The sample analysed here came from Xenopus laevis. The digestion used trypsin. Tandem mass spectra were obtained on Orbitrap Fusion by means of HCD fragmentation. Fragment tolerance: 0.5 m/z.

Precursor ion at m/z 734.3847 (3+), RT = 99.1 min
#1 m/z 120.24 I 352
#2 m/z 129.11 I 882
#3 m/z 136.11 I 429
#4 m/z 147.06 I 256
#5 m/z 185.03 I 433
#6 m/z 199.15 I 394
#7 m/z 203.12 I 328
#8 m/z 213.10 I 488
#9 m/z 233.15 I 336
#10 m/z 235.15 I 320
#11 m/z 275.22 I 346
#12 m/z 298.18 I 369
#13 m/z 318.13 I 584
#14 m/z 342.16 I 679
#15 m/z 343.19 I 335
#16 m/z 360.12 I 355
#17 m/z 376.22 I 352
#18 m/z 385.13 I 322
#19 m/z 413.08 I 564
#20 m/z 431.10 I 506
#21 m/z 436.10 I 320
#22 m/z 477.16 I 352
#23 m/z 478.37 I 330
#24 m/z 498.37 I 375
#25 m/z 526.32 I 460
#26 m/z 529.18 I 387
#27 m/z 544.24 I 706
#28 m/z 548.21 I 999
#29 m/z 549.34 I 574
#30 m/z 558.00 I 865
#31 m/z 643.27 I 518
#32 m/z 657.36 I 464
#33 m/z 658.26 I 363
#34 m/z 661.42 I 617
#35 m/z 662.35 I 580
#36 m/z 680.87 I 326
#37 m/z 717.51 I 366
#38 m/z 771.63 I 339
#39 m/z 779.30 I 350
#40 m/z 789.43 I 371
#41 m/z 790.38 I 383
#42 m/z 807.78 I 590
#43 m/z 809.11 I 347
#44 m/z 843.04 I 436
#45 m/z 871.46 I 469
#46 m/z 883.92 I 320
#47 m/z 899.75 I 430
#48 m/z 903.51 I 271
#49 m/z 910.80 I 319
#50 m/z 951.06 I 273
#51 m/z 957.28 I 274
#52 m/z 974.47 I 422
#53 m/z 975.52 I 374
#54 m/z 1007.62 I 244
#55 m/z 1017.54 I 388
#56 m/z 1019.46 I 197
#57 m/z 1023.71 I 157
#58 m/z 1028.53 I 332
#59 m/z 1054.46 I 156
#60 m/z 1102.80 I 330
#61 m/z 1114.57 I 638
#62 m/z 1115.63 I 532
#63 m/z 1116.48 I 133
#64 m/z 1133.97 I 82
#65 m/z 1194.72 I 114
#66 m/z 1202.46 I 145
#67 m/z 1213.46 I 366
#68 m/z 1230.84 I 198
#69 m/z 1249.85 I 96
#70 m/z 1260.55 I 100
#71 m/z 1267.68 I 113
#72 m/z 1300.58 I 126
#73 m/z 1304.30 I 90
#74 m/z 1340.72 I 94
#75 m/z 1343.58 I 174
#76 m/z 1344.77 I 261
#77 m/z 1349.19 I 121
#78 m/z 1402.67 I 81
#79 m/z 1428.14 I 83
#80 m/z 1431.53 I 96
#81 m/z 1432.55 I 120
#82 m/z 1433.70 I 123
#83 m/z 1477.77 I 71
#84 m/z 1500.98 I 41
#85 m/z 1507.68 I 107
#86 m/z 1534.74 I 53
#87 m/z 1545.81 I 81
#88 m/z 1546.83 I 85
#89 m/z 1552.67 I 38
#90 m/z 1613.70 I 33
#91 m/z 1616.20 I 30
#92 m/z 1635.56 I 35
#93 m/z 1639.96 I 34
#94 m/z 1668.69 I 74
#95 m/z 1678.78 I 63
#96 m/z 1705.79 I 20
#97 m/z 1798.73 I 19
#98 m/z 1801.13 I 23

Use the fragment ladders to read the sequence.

The precursor, m/z 734.3847 with charge state 3+, has neutral mass 2200.132 Da.

Reading from the C-terminal end, the y series starts at water plus a proton (19.018):
y1 147.06: +128.04 = K/Q
y2 275.22: +128.16 = K/Q
y3 376.22: +101.00 = T
y4 477.16: +100.94 = T
y5 548.21: +71.05 = A
y6 661.42: +113.21 = L/I
y7 789.43: +128.01 = K/Q
y9 1017.54: +228.11 = a gap that fits D + L/I, or E + V, or M + P, or N + N (order open)
y10 1114.57: +97.03 = P
y12 1344.77: +230.20 = a gap that fits D + D, or E + T, or M + V (order open)
y13 1431.53: +86.76 = S
Gap between the last y ion and the whole peptide (MH+): 769.61 = a gap, left open

The b series is read from the N-terminus and starts from a proton (1.007):
b(n) 360.12: +359.11 = a gap, left open
b(n) 431.10: +70.98 = A
b(n) 657.36: +226.26 = a gap that fits E + P, or L/I + L/I (order open)

Across the two ladders, b 657.36 to the complement of y 1431.53: 113.26 = L/I

Result: (359.11 Da)A(226.26 Da)LS(230.20 Da)P(228.11 Da)(K/Q)LATT(K/Q)(K/Q), incomplete where a mass is shown. I and L are not distinguished.

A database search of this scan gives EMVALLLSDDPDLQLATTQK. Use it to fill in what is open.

EMV weighs 359.151, for the gap of 359.11.
LL weighs 226.168, for the gap of 226.26.
DD weighs 230.054, for the gap of 230.20.
DL weighs 228.111, for the gap of 228.11.
Whole peptide: calculated 2200.130 Da, measured 2200.132.

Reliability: 0.99
Ions assigned:
m/z 548.21: y5
m/z 129.11: y1-H2O
m/z 558.00: y10^2+
m/z 544.24: b5 or b10^2+
m/z 342.16: b3-H2O
m/z 1114.57: y10
m/z 661.42: y6
m/z 1115.63: y10 isotope
m/z 431.10: b4
m/z 657.36: b6
m/z 1017.54: y9
m/z 789.43: y7
m/z 360.12: b3
m/z 376.22: y3
m/z 477.16: y4
m/z 275.22: y2
m/z 233.15: a2
m/z 1344.77: y12
m/z 147.06: y1
m/z 1019.46: b19-H2O^2+ or b19-NH3^2+
m/z 1431.53: y13
m/z 1639.96: y15-H2O